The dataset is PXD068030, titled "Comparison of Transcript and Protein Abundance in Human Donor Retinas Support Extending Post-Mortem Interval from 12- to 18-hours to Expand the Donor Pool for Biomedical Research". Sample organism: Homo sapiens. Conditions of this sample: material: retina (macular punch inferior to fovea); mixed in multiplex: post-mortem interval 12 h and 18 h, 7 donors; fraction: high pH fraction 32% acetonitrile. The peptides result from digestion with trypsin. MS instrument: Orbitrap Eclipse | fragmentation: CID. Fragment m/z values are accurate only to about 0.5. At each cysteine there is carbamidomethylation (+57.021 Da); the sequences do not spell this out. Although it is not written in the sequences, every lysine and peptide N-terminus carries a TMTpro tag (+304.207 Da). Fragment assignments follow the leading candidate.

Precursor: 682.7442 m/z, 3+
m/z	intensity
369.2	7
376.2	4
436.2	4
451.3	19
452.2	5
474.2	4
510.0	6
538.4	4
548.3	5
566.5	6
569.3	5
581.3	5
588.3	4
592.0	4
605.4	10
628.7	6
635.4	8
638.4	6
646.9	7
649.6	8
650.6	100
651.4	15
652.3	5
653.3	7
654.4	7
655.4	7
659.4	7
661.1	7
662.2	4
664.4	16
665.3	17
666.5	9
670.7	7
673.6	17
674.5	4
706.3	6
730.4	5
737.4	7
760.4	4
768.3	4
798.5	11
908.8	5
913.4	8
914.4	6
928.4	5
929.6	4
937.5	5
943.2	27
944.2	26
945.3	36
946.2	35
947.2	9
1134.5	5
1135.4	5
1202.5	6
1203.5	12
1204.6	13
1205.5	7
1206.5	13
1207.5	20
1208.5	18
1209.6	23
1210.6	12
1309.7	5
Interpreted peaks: 451.3 [y1] | 452.2 [y1 iso1] | 510.0 [b4 2+] | 538.4 [b5 2+] | 548.3 [y2-H2O] | 566.5 [y2] | 635.4 [y3-H2O] | 653.3 [y3] | 655.4 [y11 2+] | 737.4 [b1] | 798.5 [b11 2+] | 1309.7 [y11]
Suggested sequence: KPIAGGGGFSDK (confidence 90%)
Theoretical neutral mass: 2045.2091 Da
Precursor error: +0.8 ppm
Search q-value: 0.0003